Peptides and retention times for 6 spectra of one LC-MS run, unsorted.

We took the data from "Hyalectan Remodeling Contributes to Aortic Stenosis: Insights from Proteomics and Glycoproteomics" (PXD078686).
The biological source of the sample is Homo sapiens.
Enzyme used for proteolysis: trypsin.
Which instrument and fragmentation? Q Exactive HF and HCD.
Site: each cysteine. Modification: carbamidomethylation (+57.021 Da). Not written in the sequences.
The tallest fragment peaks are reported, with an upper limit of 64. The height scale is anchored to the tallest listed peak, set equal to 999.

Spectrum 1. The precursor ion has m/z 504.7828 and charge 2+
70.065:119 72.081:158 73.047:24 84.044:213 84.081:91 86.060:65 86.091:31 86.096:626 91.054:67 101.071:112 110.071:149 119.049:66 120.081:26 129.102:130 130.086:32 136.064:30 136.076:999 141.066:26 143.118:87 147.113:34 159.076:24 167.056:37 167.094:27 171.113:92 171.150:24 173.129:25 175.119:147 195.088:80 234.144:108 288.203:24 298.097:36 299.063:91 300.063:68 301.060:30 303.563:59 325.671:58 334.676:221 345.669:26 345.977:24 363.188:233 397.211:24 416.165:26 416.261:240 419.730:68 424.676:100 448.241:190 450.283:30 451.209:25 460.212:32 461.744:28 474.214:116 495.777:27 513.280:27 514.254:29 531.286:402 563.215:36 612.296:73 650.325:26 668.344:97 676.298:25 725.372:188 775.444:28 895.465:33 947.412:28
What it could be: {"LGLGHN(deam)QIR": "98%"}
Peak annotations: 84.044 [imm Q-17]; 86.096 [imm L/I]; 101.071 [imm Q]; 110.071 [imm H]; 143.118 [a2]; 167.094 [int(GH-28)]; 171.113 [b2]; 175.119 [y1]; 195.088 [int(GH)]; 288.203 [y2]; 334.676 [y5^2]; 363.188 [y6^2]; 416.261 [y3]; 419.730 [y7^2]; 448.241 [y8^2]; 495.777 [precursor-18^2]; 513.280 [y4-18]; 531.286 [y4]; 668.344 [y5]; 725.372 [y6]; 895.465 [y8]
tR = 22.6 min

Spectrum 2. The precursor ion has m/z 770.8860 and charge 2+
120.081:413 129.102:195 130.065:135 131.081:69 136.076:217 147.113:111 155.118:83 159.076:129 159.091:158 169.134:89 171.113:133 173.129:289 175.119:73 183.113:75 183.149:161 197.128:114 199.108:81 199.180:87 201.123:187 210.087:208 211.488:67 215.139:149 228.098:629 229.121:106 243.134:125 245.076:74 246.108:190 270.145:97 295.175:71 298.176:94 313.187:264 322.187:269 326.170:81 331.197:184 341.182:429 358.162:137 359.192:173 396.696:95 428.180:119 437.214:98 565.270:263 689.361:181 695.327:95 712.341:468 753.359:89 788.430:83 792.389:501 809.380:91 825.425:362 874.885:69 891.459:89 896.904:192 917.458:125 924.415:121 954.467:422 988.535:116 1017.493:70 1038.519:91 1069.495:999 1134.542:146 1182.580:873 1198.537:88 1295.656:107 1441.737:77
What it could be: {"ASSIIDELFQDRF": "99%"}
Peak annotations: 120.081 [imm F]; 131.081 [a2]; 159.076 [b2]; 173.129 [int(SI-28)]; 183.113 [int(SI-18)]; 201.123 [int(SI)]; 215.139 [int(EL-28)]; 228.098 [b3-18]; 243.134 [int(EL)]; 245.076 [int(DE)]; 246.108 [b3]; 322.187 [y2]; 331.197 [a4]; 341.182 [b4-18]; 358.162 [int(IDE)]; 359.192 [b4]; 437.214 [y3]; 565.270 [y4]; 712.341 [y5]; 825.425 [y6]; 954.467 [y7]; 1069.495 [y8]; 1182.580 [y9]; 1295.656 [y10]
tR = 84.1 min

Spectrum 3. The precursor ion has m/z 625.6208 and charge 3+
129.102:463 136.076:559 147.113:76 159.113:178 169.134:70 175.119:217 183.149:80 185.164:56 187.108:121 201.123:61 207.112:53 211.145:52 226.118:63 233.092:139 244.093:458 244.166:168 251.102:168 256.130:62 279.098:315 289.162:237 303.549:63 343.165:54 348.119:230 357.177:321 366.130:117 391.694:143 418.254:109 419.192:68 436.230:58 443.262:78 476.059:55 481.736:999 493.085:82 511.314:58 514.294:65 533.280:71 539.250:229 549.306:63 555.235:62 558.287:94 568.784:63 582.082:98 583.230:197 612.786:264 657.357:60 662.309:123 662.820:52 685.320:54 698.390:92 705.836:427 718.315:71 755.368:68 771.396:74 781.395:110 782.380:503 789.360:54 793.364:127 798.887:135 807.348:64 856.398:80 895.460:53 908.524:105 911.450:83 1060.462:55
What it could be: {"YDSVSVFN(deam)GAVSDDSRR": "99%"}
Peak annotations: 136.076 [imm Y]; 159.113 [int(SV-28)]; 175.119 [y1]; 187.108 [int(SV)]; 244.093 [int(N(deam)GA)]; 251.102 [a2]; 279.098 [b2]; 348.119 [b3-18]; 366.130 [b3]; 418.254 [y3]; 419.192 [int(VFN(deam)G)]; 481.736 [y9^2]; 533.280 [y4]; 539.250 [y10^2]; 612.786 [y11^2]; 705.836 [y13^2]; 718.315 [y6-17]; 755.368 [y14^2]; 798.887 [y15^2]; 856.398 [y16^2]; 1060.462 [y10-17]
tR = 42.5 min

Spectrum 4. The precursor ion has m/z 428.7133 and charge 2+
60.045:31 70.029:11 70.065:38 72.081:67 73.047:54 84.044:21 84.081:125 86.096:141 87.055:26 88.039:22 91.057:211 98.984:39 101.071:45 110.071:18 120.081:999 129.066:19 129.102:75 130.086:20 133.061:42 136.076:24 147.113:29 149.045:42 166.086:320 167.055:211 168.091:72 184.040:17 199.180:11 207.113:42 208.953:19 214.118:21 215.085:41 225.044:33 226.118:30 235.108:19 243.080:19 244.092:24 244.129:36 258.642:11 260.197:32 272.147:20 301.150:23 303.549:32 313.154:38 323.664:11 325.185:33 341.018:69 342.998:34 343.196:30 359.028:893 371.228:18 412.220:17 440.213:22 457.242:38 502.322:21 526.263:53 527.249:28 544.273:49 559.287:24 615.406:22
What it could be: {"DKVNSFF": "95%"}
Peak annotations: 60.045 [imm S]; 72.081 [imm V]; 84.081 [imm K-17]; 87.055 [imm N]; 88.039 [a1]; 120.081 [imm F]; 166.086 [y1]; 226.118 [b2-18]; 244.129 [b2]; 301.150 [int(VNS)]; 313.154 [y2]; 325.185 [b3-18]; 343.196 [b3]; 440.213 [b4-17]; 457.242 [b4]; 526.263 [b5-18]; 527.249 [b5-17]; 544.273 [b5]
tR = 51.2 min

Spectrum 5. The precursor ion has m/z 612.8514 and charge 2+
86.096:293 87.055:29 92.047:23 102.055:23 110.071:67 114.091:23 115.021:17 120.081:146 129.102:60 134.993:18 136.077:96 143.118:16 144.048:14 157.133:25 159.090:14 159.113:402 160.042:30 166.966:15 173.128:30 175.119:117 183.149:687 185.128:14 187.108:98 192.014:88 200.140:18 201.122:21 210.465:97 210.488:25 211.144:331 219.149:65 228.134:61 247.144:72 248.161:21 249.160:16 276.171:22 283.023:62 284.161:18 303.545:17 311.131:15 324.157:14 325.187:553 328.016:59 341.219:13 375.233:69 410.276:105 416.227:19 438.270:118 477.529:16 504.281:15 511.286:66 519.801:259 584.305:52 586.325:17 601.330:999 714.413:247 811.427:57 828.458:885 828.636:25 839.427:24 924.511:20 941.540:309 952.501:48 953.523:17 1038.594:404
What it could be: {"SVPLNLPESLR": "99%"}
Peak annotations: 86.096 [imm L/I]; 87.055 [imm N]; 102.055 [imm E]; 159.113 [a2]; 173.128 [int(SL-28)]; 175.119 [y1]; 183.149 [int(PL-28)]; 187.108 [b2]; 200.140 [int(LN-28)]; 201.122 [int(SL)]; 211.144 [int(PL)]; 228.134 [int(LN)]; 284.161 [b3]; 325.187 [int(PLN)]; 341.219 [int(LNL)]; 375.233 [y3]; 438.270 [int(PLNL)]; 504.281 [y4]; 511.286 [b5]; 519.801 [y9^2]; 584.305 [y5-17]; 601.330 [y5]; 714.413 [y6]; 811.427 [y7-17]; 828.458 [y7]; 924.511 [y8-17]; 941.540 [y8]; 1038.594 [y9]
tR = 60.1 min

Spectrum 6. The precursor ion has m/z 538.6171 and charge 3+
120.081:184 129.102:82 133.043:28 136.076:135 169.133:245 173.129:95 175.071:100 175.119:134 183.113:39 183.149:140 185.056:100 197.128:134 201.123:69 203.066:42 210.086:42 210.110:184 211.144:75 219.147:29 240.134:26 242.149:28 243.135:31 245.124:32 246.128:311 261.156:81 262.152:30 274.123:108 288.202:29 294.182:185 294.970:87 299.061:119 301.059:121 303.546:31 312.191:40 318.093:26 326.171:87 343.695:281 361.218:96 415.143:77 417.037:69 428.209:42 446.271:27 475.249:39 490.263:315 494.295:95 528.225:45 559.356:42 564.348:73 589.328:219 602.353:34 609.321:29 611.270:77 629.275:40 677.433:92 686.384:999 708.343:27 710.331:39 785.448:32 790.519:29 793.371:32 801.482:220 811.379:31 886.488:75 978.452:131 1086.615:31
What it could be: {"DSDPITVTVPVEVSR": "99%"}
Peak annotations: 169.133 [int(VP-28)]; 173.129 [int(TV-28)]; 175.071 [a2]; 175.119 [y1]; 183.113 [int(TV-18)]; 183.149 [int(PI-28)]; 185.056 [b2-18]; 197.128 [int(VP)]; 201.123 [int(TV)]; 203.066 [b2]; 211.144 [int(PI)]; 245.124 [y2-17]; 262.152 [y2]; 294.182 [int(PIT-18)]; 312.191 [int(PIT)]; 318.093 [b3]; 326.171 [int(DPI)]; 343.695 [y6^2]; 361.218 [y3]; 415.143 [b4]; 490.263 [y4]; 528.225 [b5]; 589.328 [y5]; 611.270 [b6-18]; 629.275 [b6]; 686.384 [y6]; 710.331 [b7-18]; 785.448 [y7]; 811.379 [b8-18]; 886.488 [y8]; 1086.615 [y10]
tR = 66.6 min